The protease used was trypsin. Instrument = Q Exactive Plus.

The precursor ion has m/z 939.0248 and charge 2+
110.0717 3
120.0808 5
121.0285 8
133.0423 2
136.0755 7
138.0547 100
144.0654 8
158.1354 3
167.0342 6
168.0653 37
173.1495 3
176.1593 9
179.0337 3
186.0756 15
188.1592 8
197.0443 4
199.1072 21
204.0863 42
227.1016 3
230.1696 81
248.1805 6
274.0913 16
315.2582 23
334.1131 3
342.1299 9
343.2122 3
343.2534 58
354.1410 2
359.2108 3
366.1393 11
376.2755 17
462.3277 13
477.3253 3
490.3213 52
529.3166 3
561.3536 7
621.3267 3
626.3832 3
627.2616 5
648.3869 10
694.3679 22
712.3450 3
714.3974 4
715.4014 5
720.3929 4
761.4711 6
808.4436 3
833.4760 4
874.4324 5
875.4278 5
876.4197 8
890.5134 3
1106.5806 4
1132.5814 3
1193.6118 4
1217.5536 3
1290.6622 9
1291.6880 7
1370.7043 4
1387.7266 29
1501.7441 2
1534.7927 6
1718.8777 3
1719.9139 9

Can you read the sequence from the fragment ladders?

Precursor (2+) at m/z 939.0248: neutral mass 1876.035 Da.

y ladder from the C-terminus, baseline water + proton = 19.018:
y1 376.2755: +357.2577 = K(+229.16)
y3 561.3536: +185.0781 = maybe A + N, or G + Q; order not shown
y4 648.3869: +87.0333 = S
y5 761.4711: +113.0842 = L/I
y6 890.5134: +129.0423 = E
y8 1106.5806: +216.0672 = maybe D + T, or E + S; order not shown
y9 1193.6118: +87.0312 = S
y10 1290.6622: +97.0504 = P
y12 1534.7927: +244.1305 = maybe F + P, or L/I + M; order not shown
From the final y ion to the full peptide (MH+): 342.25 = L/I with the terminal +229.16

b ions, from the N-terminus, starting at a proton (1.007):
b1 343.2534: +342.2461 = L/I with the terminal +229.16
b2 490.3213: +147.0679 = F
b? 1387.7266: +897.4053 = an unread stretch
From the final b ion to the full peptide (MH+, water subtracted): 471.31 = maybe K(+229.16) + N; order not shown

Across the two ladders, b 490.3213 to the complement of y 1290.6622: 97.07 = P
Across the two ladders, b 1387.7266 to the complement of y 561.3536: 71.03 = A
Across the two ladders, b 1387.7266 to the complement of y 376.2755: 114.05 = N

The steps fix (tmt)-LFPPS<gap 216.0672>ELSANK(tmt), where a mass stands for residues that they leave open. I and L are not distinguished.

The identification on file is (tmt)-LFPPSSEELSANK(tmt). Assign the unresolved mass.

216.0672 Da is SE, whose residues add up to 216.075.
Peptide mass: 1876.035 Da (calculated).

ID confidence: very strong, 99%
Fragment assignments:
- 230.1696: tag ion
- 343.2534: b1
- 490.3213: b2
- 1387.7266: b11
- 315.2582: a1
- 694.3679: y11++
- 376.2755: y1
- 462.3277: a2
- 648.3869: y4
- 1290.6622: y10
- 561.3536: y3
- 761.4711: y5
- 1534.7927: y12
- 120.0808: Imm-F
- 627.2616: int(PPSSEE)
- 1193.6118: y9
- 1370.7043: y11-NH3
- 1106.5806: y8
- 890.5134: y6